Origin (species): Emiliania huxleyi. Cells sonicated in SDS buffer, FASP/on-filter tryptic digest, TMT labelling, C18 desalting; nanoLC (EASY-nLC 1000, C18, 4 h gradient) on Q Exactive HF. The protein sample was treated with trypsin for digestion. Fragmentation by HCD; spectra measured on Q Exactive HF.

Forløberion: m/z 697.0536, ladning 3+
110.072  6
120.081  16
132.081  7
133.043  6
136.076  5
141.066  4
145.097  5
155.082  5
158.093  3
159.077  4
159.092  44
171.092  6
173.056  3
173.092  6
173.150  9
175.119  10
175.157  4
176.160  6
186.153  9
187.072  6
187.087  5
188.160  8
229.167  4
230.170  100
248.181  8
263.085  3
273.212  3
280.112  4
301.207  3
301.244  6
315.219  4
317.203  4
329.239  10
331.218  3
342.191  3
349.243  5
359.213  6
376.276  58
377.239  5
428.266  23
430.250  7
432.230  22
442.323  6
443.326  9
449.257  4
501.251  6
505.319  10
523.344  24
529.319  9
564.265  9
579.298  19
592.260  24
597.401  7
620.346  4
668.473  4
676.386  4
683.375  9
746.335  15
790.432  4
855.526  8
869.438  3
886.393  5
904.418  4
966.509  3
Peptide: (tmt)-FSDYAGLEK(tmt)DEK(tmt) (confidence 90%)
PTMs: a TMT 6/10/11-plex tag on the N-terminus, a TMT 6/10/11-plex tag on K9 and a TMT 6/10/11-plex tag on K12
Elemental formula: C86[13C]12H152N17[15N]3O29
Calculated mass: 2088.1348 Da
Precursor mass error: +2.0 ppm
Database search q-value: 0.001
Precursor neutral mass: 2088.139 Da
Identified fragments: y1 at 376.276 | y2 at 505.319 | y3 at 620.346 | b1 at 377.239 | b3 at 579.298 | a1 at 349.243 | imm F at 120.081 | imm Y at 136.076 | whole tag at 230.170